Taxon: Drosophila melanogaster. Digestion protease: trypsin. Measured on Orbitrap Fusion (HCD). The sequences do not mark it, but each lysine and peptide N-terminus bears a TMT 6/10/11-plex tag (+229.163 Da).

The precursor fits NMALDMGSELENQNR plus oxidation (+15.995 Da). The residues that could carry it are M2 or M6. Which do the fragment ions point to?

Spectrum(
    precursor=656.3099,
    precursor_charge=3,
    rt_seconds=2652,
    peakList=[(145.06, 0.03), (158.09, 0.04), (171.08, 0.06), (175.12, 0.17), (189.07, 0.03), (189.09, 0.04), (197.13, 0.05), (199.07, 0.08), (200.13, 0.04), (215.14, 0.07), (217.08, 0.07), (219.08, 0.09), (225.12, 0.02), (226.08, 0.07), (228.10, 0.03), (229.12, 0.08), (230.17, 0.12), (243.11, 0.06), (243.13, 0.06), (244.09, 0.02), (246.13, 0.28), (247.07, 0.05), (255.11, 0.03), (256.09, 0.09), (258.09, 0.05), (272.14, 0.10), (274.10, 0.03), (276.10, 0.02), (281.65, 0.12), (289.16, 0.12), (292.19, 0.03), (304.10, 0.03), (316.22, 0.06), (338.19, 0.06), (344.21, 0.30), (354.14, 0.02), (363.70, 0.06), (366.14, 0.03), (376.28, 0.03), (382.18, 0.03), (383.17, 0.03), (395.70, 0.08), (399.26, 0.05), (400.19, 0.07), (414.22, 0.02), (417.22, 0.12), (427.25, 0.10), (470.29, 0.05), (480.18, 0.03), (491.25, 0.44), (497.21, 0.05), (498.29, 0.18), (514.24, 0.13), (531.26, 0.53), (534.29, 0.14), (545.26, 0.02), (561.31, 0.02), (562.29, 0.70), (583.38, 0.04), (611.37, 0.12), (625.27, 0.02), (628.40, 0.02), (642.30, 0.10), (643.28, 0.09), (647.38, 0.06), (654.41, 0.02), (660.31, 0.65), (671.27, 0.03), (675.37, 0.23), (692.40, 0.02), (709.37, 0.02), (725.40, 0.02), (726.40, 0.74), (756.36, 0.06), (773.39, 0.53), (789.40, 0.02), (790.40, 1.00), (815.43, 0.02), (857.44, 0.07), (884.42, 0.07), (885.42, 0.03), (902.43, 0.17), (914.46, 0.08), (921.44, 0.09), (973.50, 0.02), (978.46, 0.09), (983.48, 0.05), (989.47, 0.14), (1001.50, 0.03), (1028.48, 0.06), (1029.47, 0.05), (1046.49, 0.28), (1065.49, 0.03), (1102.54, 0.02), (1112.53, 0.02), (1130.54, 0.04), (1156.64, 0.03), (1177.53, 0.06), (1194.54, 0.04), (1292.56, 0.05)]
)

M2 carries the modification: NM[Oxidation]ALDMGSELENQNR. b2 at 491.25, b3 at 562.29 and b5 at 790.40 will fit M2 but will not fit M6.

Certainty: 99%
Annotated peaks: 790.40 is b5, 726.40 is b5-CH4SO, 562.29 is b3, 660.31 is y5, 531.26 is y4, 773.39 is y6, 491.25 is b2, 344.21 is b1, 1046.49 is y9, 675.37 is b4, 498.29 is b3-CH4SO, 902.43 is y7, 175.12 is y1, 989.47 is y8, 534.29 is a3, 514.24 is y4-NH3, 230.17 is tag ion, 611.37 is b4-CH4SO, 289.16 is y2, 417.22 is y3, 642.30 is y5-H2O, 427.25 is b2-CH4SO, 272.14 is y2-NH3, 921.44 is b6, 256.09 is internal GSE-H2O, 219.08 is internal M[Oxidation]A, 978.46 is b7, 643.28 is y5-NH3, 229.12 is internal LD, 914.46 is b7-CH4SO, 199.07 is internal SE-H2O, 884.42 is y7-H2O, 217.08 is internal SE, 857.44 is b6-CH4SO, 400.19 is y3-NH3, 215.14 is internal EL-CO, 226.08 is internal EN-H2O, 1177.53 is y10, 243.11 is internal NQ, 316.22 is a1, 756.36 is y6-NH3, 1028.48 is y9-H2O, 647.38 is a4, 243.13 is internal EL, 247.07 is internal DM, 258.09 is internal MGS-H2O, 1029.47 is y9-NH3, 1292.56 is y11, 1194.54 is b9, 1130.54 is b9-CH4SO, 158.09 is y1-NH3, 189.09 is internal SE-CO, 1001.50 is b8-CH4SO, 145.06 is internal GS, 274.10 is internal GSE, 1065.49 is b8, 189.07 is internal MG, 304.10 is internal DMG, 244.09 is internal EN, 225.12 is internal EL-H2O, 276.10 is internal MGS, 545.26 is b3-NH3